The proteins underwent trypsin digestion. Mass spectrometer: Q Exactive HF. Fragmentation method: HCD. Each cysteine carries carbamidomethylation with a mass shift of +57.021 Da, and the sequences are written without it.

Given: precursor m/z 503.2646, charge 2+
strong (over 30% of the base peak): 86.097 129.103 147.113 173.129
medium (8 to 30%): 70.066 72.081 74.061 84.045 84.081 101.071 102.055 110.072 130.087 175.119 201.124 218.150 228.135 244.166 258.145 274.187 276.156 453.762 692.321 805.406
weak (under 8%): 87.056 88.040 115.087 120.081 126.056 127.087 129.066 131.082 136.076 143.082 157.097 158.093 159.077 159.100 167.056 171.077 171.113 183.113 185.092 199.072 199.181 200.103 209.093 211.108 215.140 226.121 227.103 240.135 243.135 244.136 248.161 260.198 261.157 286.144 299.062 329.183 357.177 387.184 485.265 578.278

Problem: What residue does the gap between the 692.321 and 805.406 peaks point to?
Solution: For a gap of 113.085, the match is leucine or isoleucine (L/I), with residue mass 113.084.

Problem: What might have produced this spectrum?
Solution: TVLNNSETK - 0.99

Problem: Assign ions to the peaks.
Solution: {"imm V": 72.081, "a1": 74.061, "imm E-H2O": 84.045, "imm K-NH3": 84.081, "imm L/I": 86.097, "imm N": 87.056, "imm E": 102.055, "y1-H2O": 129.103, "y1-NH3": 130.087, "y1": 147.113, "a2": 173.129, "b2-H2O": 183.113, "b2": 201.124, "int(LN)": 228.135, "y2": 248.161, "y5": 578.278, "y6": 692.321, "y7": 805.406}

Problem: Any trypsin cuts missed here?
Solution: No, none.